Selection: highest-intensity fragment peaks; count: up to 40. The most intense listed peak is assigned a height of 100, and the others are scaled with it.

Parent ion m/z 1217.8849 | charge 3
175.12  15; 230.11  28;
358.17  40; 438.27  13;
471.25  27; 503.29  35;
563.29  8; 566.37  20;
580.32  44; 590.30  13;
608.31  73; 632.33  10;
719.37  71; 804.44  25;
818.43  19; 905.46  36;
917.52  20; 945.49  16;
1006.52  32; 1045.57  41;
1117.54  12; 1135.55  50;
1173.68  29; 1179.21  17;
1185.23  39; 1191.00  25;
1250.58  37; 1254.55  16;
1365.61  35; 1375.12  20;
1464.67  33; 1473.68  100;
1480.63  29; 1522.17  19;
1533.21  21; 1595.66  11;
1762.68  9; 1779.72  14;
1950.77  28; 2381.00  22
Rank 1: TQQLHPVLQKPSVFGNDS[+79.9663]DDDDETSVSESLQR
Match probability: 0.95
Modified residues: phosphorylation on S18 | Formula: C149H236N43O62P | Monoisotopic mass: 3650.6374 Da | Bond coverage: 21 of 31 | Source protein: Nuclear speckle splicing regulatory protein 1 (NSRP1, Q9H0G5) | Taxon: Homo sapiens
Peak assignments:
| m/z | ion |
|---|---|
| 1473.68 | y27-98^2 |
| 608.31 | b5 |
| 719.37 | y6 |
| 1135.55 | y10 |
| 580.32 | a5 |
| 1045.57 | b9 |
| 358.17 | b3 |
| 1185.23 | prec-98^3 |
| 1250.58 | y11 |
| 905.46 | y8 |
| 503.29 | y4 |
| 1365.61 | y12 |
| 1006.52 | y9 |
| 1173.68 | b10 |
| 1480.63 | y13 |
| 1950.77 | y18-98 |
| 230.11 | b2 |
| 471.25 | b4 |
| 804.44 | b7 |
| 1191.00 | y22-98^2 |
| 2381.00 | y22-98 |
| 917.52 | b8 |
| 566.37 | PVLQK internal |
| 818.43 | y7 |
| 945.49 | b17^2 |
| 175.12 | y1 |
| 1779.72 | y16-98 |
| 590.30 | b5-18 |
| 438.27 | PVLQ internal |
| 1117.54 | y10-18 |
| 1595.66 | y14 |
| 632.33 | y5 |

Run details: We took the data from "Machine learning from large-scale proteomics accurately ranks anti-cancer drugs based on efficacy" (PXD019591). In terms of species, the sample is from Homo sapiens. Conditions of this sample: material: cancer cell line. Digestion enzyme: trypsin. Spectra were acquired on Q Exactive Plus.